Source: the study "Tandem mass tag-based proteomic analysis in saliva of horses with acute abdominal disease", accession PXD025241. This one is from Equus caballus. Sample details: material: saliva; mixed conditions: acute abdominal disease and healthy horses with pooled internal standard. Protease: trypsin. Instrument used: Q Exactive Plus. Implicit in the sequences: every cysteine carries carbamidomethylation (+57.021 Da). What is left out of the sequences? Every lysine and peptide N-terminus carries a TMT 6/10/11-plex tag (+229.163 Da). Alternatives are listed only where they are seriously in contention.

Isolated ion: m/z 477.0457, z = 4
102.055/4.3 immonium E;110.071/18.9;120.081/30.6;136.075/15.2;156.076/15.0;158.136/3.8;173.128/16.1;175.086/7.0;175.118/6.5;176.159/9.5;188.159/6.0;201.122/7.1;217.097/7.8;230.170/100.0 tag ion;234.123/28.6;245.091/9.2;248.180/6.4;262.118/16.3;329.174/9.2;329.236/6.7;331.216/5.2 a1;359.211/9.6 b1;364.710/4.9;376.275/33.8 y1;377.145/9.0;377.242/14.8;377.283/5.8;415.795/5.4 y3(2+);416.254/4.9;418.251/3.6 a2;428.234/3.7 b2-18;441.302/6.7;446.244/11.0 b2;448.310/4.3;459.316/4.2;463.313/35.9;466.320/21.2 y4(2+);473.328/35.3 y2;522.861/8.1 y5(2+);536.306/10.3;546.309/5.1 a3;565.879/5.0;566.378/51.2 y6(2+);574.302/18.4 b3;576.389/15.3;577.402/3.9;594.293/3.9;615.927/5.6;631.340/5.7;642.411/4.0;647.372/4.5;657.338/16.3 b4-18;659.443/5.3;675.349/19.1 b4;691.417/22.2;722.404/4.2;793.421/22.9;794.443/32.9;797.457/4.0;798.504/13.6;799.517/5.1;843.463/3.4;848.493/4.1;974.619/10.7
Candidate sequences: {"ESQTVSITKPK": "99%"}
Error: -0.7 ppm
Intensity explained: 41%
Backbone bonds with an ion: 10 of 10